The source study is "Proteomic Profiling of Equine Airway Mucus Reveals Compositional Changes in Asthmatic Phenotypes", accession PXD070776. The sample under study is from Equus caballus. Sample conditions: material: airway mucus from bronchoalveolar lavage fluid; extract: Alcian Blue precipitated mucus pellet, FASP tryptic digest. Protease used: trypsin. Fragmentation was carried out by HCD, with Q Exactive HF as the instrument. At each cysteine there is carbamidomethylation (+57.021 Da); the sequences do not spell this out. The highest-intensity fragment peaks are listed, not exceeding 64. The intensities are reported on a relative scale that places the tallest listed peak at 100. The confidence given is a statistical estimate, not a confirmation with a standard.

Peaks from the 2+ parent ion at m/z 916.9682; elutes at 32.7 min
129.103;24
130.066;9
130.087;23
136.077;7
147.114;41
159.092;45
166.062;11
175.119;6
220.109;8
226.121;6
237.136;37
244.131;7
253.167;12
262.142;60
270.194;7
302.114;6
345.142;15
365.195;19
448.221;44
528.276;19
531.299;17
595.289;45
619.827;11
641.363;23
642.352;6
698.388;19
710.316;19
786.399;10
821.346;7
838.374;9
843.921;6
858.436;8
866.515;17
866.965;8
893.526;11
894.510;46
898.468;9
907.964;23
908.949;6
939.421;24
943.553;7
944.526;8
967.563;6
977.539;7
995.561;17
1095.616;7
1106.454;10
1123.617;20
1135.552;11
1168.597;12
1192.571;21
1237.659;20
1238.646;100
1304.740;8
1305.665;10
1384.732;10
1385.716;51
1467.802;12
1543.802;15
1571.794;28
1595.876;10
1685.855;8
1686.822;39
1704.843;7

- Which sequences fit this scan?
  LREQ[+0.9840]LGPVTQDFWDK - very strong, 98%

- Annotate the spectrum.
  1238.646	b11
262.142	y2
1385.716	b12
894.510	b8
159.092	imm W
595.289	y4
448.221	y3
147.114	y1
1686.822	b14
1571.794	b13
129.103	y1-H2O
939.421	y7
641.363	b5
130.087	y1-NH3
907.964	prec-H2O²⁺
1192.571	y10
1123.617	b10
528.276	b4
710.316	y5
698.388	b6
866.515	a8
995.561	b9
1543.802	a13
345.142	internal TQD
253.167	b2-NH3
619.827	b11²⁺
1135.552	y9
1305.665	y11
786.399	b13²⁺
838.374	y6
270.194	b2
244.131	y2-H2O
1095.616	a10
977.539	b9-H2O
821.346	y6-NH3
843.921	b14²⁺
302.114	internal WD
967.563	a9

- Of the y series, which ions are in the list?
  y1, y2, y3, y4, y5, y6, y7, y9, y10 and y11.